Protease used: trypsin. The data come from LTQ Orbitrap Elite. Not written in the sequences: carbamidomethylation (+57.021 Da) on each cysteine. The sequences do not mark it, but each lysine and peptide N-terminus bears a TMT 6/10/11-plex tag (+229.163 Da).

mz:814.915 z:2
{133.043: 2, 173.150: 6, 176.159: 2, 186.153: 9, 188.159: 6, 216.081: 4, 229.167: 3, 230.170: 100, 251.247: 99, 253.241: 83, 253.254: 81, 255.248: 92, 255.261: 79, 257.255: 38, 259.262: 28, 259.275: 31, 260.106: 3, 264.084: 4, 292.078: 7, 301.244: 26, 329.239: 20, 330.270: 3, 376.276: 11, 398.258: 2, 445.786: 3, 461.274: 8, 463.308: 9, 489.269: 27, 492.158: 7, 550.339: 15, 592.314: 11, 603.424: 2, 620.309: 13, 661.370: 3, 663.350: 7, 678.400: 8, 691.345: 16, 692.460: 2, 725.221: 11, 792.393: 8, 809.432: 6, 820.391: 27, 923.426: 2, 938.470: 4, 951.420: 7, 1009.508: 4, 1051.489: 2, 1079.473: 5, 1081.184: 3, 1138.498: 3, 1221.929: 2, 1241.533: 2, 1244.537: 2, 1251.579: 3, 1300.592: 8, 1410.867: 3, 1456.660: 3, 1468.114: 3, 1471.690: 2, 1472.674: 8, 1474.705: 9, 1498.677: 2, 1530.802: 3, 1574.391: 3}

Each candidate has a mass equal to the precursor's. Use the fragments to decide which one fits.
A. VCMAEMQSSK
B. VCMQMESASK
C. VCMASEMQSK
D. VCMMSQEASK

Final answer: A, VCMAEMQSSK.

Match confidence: 0.99
Fragment annotation:
230.170 tag ion
820.391 b5
489.269 b2
301.244 a1
329.239 b1
691.345 b4
550.339 y3
620.309 b3
376.276 y1
592.314 a3
463.308 y2
792.393 a5
678.400 y4
1300.592 y9
461.274 a2
492.158 CMAE internal
663.350 a4
951.420 b6
809.432 y5
1079.473 b7
1009.508 y7
938.470 y6
661.370 y4-NH3
133.043 imm. C(cam)
1051.489 a7